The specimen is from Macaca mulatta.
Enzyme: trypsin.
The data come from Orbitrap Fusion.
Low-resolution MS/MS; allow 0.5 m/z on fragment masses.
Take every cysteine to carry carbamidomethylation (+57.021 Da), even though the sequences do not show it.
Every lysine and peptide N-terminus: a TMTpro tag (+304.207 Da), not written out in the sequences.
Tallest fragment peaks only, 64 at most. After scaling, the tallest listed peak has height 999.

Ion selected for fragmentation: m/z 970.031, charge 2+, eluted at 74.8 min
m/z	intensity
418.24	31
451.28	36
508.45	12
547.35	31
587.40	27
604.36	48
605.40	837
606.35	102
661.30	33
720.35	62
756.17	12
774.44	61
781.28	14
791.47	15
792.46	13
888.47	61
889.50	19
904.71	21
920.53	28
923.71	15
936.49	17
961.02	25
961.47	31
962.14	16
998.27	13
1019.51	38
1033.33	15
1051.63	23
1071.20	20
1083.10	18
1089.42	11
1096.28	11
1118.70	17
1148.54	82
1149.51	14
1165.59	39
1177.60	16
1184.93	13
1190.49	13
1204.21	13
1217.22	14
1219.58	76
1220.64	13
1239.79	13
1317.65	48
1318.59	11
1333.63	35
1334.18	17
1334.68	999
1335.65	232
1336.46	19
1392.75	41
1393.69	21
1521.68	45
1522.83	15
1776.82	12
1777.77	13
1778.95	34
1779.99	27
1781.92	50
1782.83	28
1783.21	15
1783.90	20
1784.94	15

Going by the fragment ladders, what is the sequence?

The precursor sits at m/z 970.031 with charge 2+, so the neutral mass is 1938.047 Da.

Starting from water plus a proton (19.018), the y series reads from the C-terminus:
y1 451.28: +432.26 = K(+304.21)
y3 605.40: +154.12 = a gap that fits G + P (order open)
y4 720.35: +114.95 = D
y6 920.53: +200.18 = a gap that fits A + E, or L/I + S, or T + V (order open)
y7 1051.63: +131.10 = M
y8 1165.59: +113.96 = N
y10 1392.75: +227.16 = a gap that fits A + R, or L/I + N, or Q + V (order open)
y11 1521.68: +128.93 = E
From the end of the y ladder to the whole peptide (MH+): 417.37 = L/I with the terminal +304.21

Series: b; read from: N-terminus; start: a proton (1.007):
b1 418.24: +417.23 = L/I with the terminal +304.21
b2 547.35: +129.11 = E
b3 661.30: +113.95 = N
b5 888.47: +227.17 = a gap that fits A + R, or L/I + N, or Q + V (order open)
b6 1019.51: +131.04 = M
b7 1148.54: +129.03 = E
b8 1219.58: +71.04 = A
b9 1334.68: +115.10 = D
Difference between MH+ less water and the last b ion: 586.36 = residues left unassigned

Joining the ladders at b 661.30 and y 1165.59: 113.17 = L/I

Partial sequence: LENLNMEAD<gap 154.12>K. Read L as L or I.

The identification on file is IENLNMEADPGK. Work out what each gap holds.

154.12 Da is PG, whose residues add up to 154.074.
Peptide mass: 1938.038 Da (calculated).

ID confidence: 0.99
Ions assigned: y1 451.28, y3 605.40, y4 720.35, y6 920.53, y7 1051.63, y8 1165.59, y10 1392.75, y11 1521.68, b1 418.24, b2 547.35, b3 661.30, b5 888.47, b6 1019.51, b7 1148.54, b8 1219.58, b9 1334.68, y3-H2O 587.40, b9-NH3 1317.65, precursor-H2O(2+) 961.02, y3 iso1 606.35, b5 iso1 889.50, b7 iso1 1149.51, b8 iso1 1220.64, b9-NH3 iso1 1318.59, b9 iso1 1335.65, y10 iso1 1393.69, y11 iso1 1522.83